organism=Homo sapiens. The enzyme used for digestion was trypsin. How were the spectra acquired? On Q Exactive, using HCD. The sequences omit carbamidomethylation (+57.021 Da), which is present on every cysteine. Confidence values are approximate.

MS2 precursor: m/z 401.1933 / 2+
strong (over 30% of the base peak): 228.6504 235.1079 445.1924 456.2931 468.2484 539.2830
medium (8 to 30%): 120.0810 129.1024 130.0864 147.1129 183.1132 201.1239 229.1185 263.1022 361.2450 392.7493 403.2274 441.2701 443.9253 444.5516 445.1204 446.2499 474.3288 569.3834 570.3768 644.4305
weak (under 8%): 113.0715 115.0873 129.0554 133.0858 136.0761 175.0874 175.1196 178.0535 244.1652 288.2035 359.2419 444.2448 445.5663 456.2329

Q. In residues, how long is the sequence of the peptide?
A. 7 residues in total.

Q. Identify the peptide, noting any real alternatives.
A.
* DFASSFK (prob. 85%)

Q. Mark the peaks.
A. {"a(2)": 235.1079, "y(5)": 539.2830, "y(4)": 468.2484, "Imm-F": 120.0810, "y(1)": 147.1129, "y(1)-H2O": 129.1024, "b(2)": 263.1022, "y(1)-NH3": 130.0864}